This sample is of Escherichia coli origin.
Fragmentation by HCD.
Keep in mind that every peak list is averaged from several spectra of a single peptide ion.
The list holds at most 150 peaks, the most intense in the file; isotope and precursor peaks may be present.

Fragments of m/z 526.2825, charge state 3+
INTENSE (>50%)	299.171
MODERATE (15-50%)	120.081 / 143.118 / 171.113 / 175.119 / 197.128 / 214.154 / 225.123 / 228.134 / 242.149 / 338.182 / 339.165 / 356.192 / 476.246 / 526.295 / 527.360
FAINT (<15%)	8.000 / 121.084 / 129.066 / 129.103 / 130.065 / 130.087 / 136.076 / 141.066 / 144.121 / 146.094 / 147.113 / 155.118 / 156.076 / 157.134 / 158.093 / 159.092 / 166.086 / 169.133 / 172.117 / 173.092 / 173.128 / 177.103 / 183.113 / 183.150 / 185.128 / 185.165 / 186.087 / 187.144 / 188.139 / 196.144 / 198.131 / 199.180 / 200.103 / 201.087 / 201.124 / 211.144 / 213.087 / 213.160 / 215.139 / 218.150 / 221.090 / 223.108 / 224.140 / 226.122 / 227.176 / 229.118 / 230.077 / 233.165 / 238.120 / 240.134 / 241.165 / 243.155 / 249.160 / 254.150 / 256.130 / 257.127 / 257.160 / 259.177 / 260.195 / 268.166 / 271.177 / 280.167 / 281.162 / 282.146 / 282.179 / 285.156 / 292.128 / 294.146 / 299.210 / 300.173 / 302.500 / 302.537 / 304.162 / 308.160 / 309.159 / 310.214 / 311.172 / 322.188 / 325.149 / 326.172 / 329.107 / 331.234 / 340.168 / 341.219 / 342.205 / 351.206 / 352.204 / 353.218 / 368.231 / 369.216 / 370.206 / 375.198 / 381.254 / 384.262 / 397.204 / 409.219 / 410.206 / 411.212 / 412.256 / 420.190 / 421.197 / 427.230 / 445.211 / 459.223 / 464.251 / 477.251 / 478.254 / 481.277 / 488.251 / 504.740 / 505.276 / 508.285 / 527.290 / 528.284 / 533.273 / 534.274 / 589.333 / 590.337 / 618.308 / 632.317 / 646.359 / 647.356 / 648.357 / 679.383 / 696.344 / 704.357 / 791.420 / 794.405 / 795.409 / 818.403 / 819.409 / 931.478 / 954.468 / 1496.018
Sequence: YGAQIIINDITAER
ID confidence: good
From protein: 5-keto-D-gluconate 5-reductase (idnO, P0A9P9)
Protein positions: 32-45
Residues whose order the peaks leave open: Y1-G2
Annotated peaks: immonium Y 136.076, y1-NH3 158.093, y1 175.119, b2 221.090, b3 292.128, y2 304.162, y3 375.198, b4 420.190, b4 13C 421.197, y4-NH3 459.223, y4 476.246, y4 13C 477.251, y4 13C2 478.254, a5 505.276, b5 533.273, b5 13C 534.274, y5 589.333, y5 13C 590.337, b6 646.359, b6 13C 647.356, y6 704.357, y7 818.403, y7 13C 819.409, y8 931.478